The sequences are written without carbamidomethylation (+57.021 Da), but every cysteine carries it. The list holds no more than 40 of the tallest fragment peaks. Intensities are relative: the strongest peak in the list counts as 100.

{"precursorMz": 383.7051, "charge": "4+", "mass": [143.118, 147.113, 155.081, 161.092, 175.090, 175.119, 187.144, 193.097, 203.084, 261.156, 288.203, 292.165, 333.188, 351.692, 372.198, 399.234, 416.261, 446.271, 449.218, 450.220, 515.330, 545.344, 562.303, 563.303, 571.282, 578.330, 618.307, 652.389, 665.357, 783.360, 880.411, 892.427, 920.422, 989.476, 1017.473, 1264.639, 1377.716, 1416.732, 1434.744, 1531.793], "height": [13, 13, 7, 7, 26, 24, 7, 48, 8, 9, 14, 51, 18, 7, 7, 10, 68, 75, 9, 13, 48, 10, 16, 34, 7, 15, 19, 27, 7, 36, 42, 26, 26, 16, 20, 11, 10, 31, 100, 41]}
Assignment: PGLDREPDHVQLR - very high, 99%
PTMs: none; Chemical formula: C65H106N22O21; Calculated monoisotopic mass: 1530.7903 Da; Error: +0.7 ppm; Explained intensity: 48%; Source protein: Regulator of nonsense transcripts 1 (smg-2, O76512)
Peaks accounted for: 1434.744 y12; 416.261 y3; 515.330 y4; 880.411 b8; 1531.793 parent; 1416.732 y12-H2O; 652.389 y5; 175.119 y1; 1017.473 b9; 989.476 a9; 288.203 y2; 1264.639 y10; 399.234 y3-NH3; 1377.716 y11; 155.081 b2

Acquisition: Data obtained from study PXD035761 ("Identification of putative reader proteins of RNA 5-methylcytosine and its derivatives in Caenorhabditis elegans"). In terms of species, the sample is from Caenorhabditis elegans. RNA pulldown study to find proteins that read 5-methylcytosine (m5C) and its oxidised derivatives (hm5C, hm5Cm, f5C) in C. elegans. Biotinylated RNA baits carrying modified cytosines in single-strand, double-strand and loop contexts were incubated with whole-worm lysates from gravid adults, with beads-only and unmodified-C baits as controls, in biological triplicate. Experimental condition: material: whole worm lysate, RNA bait pulldown; time: gravid adult; medium: NGM plates with E. coli HB101. The sample was digested using trypsin. Instrument of acquisition: Q Exactive. Peaks come from MaxQuant's processed lists, in which most multiply charged fragments are given as 1+.